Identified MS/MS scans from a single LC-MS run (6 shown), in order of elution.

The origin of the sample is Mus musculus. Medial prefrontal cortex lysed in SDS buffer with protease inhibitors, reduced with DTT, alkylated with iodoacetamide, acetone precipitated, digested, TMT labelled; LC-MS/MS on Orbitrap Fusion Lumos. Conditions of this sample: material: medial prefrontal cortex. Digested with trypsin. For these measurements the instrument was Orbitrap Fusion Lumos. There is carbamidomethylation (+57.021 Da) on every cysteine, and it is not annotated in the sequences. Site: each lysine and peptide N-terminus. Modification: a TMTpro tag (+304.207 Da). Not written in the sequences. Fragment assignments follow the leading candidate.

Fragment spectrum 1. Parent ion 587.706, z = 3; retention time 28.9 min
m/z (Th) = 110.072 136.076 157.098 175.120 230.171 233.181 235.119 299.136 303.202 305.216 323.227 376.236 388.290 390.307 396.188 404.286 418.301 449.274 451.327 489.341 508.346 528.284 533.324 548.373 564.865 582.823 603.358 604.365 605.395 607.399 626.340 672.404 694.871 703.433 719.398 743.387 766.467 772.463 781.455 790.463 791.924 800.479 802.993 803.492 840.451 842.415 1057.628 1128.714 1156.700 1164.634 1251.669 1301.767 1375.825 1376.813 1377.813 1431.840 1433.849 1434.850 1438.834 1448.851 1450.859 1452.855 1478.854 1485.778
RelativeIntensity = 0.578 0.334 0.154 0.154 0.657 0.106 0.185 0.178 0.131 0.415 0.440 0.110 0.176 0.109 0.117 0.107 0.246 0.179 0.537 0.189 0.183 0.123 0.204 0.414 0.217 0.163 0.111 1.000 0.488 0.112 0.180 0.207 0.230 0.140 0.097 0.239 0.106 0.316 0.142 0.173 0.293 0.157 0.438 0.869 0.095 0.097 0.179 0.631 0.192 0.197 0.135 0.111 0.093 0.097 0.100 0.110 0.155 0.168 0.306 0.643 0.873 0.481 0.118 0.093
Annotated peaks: y1 +K 451.327 | y2 +G 508.346 | y3 +P 605.395 | y3 2+ 303.202 | b1 +V 404.286 | b2 +E 533.324 | b7 1057.628 | b8 +V 1156.700 | b3-NH3 672.404 | a8 1128.714 | whole tag 305.216
Candidate: VERPLTGVPGK (strong)
PTMs: only the fixed ones

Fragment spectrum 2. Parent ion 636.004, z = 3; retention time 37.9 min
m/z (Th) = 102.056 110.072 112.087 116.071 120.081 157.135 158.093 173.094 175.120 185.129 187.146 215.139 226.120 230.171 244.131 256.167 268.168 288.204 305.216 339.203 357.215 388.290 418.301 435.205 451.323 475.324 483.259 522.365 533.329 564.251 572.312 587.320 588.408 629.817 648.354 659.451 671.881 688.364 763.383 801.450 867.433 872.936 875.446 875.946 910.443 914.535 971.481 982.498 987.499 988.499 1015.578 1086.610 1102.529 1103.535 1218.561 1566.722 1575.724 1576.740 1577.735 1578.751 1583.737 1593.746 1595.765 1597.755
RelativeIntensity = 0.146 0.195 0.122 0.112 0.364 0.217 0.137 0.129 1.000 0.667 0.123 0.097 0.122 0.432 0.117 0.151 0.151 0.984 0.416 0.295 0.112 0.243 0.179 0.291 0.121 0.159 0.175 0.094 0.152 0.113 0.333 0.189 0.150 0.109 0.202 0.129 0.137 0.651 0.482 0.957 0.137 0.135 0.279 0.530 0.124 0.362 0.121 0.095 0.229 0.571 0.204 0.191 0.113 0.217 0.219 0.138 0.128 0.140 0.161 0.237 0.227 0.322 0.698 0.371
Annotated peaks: y1 +R 175.120 | y3 +ME 435.205 | y4 +E 564.251 | y6 2+ +FK 572.312 | y7 2+ +D 629.817 | b1 +L 418.301 | b2 +D 533.329 | b3 +D 648.354 | b4 +D 763.383 | b5 +F 910.443 | b6 2+ +K 671.881 | y1-NH3 158.093 | imm(E) 102.056 | imm(R-NH3) 112.087 | imm(F) 120.081 | whole tag 305.216
Candidate: LDDDFKEMER (very strong)
PTMs: only the fixed ones

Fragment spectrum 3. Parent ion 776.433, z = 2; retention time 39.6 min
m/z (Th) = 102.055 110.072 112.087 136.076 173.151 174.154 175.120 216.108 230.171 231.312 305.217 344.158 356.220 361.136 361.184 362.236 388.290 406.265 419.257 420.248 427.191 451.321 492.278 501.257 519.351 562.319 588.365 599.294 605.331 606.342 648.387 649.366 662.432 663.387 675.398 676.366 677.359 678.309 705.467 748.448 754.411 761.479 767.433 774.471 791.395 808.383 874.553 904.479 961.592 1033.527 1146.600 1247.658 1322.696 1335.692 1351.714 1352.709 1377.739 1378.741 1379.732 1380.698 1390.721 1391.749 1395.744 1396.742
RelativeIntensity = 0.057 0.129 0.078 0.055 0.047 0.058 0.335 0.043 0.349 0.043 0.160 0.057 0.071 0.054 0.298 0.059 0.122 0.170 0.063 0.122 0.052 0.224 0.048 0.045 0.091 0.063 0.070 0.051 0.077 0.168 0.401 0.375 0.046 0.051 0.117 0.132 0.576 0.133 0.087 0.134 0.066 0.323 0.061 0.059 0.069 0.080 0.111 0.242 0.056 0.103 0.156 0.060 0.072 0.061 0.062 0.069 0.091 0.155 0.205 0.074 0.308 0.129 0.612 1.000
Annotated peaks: y1 +R 175.120 | y3 +GE 361.184 | y6 +STE 678.309 | y7 +I 791.395 | y8 +L 904.479 | y9 +E 1033.527 | y10 +L 1146.600 | b1 +T 406.265 | b2 +L 519.351 | b3 +E 648.387 | b4 +L 761.479 | b5 +I 874.553 | b6 +S 961.592 | b10 1377.739 | y3-NH3 344.158 | prec-H2O 2+ 767.433 | internal LEL 356.220 | imm(E) 102.055 | imm(R-NH3) 112.087 | whole tag 305.217
Candidate: TLELISTEGER (very strong)
PTMs: only the fixed ones

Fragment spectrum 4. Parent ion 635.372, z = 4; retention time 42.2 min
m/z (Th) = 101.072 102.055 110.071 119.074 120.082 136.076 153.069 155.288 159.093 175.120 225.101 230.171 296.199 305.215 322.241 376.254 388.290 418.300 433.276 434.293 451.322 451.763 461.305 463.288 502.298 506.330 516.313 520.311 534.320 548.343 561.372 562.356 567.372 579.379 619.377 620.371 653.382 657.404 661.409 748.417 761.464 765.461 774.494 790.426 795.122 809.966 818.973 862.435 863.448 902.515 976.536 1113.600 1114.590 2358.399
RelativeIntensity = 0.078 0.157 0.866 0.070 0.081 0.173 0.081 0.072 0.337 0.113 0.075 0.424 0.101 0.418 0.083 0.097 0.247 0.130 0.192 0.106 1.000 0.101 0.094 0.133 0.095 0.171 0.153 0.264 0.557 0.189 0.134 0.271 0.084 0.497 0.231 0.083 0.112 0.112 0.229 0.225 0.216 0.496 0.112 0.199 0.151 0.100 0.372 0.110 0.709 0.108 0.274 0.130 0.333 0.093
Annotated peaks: y1 +K 451.322 | y2 +Q 579.379 | y3 +W 765.461 | y4 +H 902.515 | y4 2+ 451.763 | b1 +Q 433.276 | b2 +S 520.311 | b3 +V 619.377 | b4 +E 748.417 | b5 +D 863.448 | b6 +I 976.536 | b8 2+ +LK 761.464 | b9 2+ +D 818.973 | y1-NH3 434.293 | y2-H2O 561.372 | y2-NH3 562.356 | b2-H2O 502.298 | b9-H2O 2+ 809.966 | imm(Q) 101.072 | imm(E) 102.055 | imm(H) 110.071 | imm(W) 159.093 | whole tag 305.215
Candidate: QSVEDILKDHWQK (very strong)
PTMs: only the fixed ones

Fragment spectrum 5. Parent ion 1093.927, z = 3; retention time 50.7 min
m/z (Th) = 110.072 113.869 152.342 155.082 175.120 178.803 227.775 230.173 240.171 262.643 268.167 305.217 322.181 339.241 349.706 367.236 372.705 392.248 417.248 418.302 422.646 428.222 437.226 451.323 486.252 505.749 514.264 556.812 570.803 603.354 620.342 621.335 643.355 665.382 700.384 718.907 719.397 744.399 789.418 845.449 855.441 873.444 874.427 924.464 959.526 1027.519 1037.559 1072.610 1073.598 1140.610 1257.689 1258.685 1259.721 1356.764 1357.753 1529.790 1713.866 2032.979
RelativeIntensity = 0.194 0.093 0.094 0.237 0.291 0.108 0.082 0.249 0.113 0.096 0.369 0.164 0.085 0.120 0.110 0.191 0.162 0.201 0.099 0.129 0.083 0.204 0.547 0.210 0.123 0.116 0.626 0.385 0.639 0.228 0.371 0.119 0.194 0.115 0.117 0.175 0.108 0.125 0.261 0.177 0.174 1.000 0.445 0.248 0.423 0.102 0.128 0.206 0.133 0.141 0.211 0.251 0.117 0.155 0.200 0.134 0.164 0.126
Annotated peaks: y1 +R 175.120 | y3 +LE 417.248 | y5 +SV 603.354 | y7 +GE 789.418 | y9 +GL 959.526 | y10 +L 1072.610 | y12 +GQ 1257.689 | y13 +V 1356.764 | b1 +S 392.248 | b3 +HN 643.355 | b3 2+ 322.181 | b4 +T 744.399 | b4 2+ 372.705 | b5 +E 873.444 | b5 2+ 437.226 | b7 +PG 1027.519 | b7 2+ 514.264 | b8 +L 1140.610 | b8 2+ 570.803 | b9 2+ +V 620.342 | b5-H2O 855.441 | b5-H2O 2+ 428.222 | b7-NH3 2+ 505.749 | a5 845.449 | internal PG 155.082 | internal PGL 268.167 | internal PGLV 367.236 | imm(H) 110.072 | whole tag 305.217 | y12 13C 1258.685
Candidate: SHNTEPGLVLTLGQGDVGQLGLGESVLER (very strong)
PTMs: only the fixed ones

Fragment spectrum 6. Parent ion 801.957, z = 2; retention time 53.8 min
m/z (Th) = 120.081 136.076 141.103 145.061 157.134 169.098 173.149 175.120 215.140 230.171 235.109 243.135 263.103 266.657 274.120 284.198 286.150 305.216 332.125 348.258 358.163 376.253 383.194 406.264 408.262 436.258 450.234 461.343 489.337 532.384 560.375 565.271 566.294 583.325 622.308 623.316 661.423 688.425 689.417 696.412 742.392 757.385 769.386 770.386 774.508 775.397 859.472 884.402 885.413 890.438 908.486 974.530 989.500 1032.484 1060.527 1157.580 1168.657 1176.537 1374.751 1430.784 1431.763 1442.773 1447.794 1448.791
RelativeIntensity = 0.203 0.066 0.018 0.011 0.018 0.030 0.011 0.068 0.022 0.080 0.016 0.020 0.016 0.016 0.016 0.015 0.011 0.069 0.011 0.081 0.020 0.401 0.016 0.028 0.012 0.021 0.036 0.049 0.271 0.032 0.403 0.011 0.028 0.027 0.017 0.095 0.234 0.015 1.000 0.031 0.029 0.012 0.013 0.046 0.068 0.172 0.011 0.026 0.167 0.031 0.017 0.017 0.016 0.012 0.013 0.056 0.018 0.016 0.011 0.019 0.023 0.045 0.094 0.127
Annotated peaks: y1 +R 175.120 | b1 +M 436.258 | b2 +F 583.325 | b3 +L 696.412 | b4 +Y 859.472 | y2-NH3 286.150 | a1 408.262 | imm(F) 120.081 | imm(Y) 136.076 | whole tag 305.216
Candidate: MFLYNLTLQR (strong)
PTMs: only the fixed ones